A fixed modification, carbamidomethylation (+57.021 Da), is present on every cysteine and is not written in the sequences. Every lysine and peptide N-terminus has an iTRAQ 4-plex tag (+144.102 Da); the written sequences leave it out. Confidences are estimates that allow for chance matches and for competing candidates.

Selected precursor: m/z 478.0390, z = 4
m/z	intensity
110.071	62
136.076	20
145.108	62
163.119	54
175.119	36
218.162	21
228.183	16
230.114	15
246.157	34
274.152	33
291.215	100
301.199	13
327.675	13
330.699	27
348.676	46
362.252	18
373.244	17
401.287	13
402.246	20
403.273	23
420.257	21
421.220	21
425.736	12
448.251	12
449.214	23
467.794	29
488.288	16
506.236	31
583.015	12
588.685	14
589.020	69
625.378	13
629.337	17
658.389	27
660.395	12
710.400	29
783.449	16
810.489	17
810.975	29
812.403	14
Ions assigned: y1 +K at 291.22 | y2 +E at 420.26 | y4^2 +LK at 403.27 | y5^2 +E at 467.79 | b1 +T at 246.16 | b6^2 at 488.29 | y2-H2O at 402.25 | a1 at 218.16 | cleaved tag at 145.11
Likeliest peptide: TQTLKDELKEK [0.99]
Intensity explained: 30% | Backbone bonds with an ion: 5 of 10 | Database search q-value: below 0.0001 | Species: Mus musculus

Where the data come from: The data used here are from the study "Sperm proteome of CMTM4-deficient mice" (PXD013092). Biological source: Mus musculus. Sample conditions: material: sperm; itraq mix: Cmtm4 knockout and wild type. The digesting enzyme was trypsin. What were the spectra measured on? Q Exactive.